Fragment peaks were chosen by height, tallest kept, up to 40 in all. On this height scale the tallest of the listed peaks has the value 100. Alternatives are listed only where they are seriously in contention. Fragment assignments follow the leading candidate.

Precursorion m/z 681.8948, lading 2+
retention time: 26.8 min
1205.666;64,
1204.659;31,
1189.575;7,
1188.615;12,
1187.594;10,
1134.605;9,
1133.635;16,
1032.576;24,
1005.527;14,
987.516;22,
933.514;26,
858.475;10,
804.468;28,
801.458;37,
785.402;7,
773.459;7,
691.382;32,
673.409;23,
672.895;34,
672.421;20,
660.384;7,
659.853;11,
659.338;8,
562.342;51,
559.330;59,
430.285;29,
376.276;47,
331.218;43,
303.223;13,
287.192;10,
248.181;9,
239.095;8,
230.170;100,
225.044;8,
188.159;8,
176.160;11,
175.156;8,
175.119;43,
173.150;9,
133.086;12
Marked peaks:
- 376.276: y1
- 562.342: y3
- 691.382: y4
- 804.468: y5
- 933.514: y6
- 1032.576: y7
- 331.218: b1
- 430.285: b2
- 559.330: b3
- 672.421: b4
- 801.458: b5
- 858.475: b6
- 987.516: b7
- 303.223: a1
- 773.459: a5
- 672.895: p-H2O²⁺
- 230.170: whole tag
Peptide matches:
  [+229.1629]-TVEIEGEK[+229.1629] [0.99]
Elemental formula: C54[13C]8H105N11[15N]2O20
Precursor mass error: -4.2 ppm
Intensity explained: 63%
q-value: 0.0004
Protein's organism: Mus musculus
Observed mass: 1361.775 Da

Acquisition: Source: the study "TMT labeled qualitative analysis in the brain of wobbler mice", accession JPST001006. The analysed material came from Mus musculus. Sample details: material: brain; tmt mix: wobbler and wild type; fraction: 5. Peptides were produced with trypsin as the protease. The instrument was Q Exactive.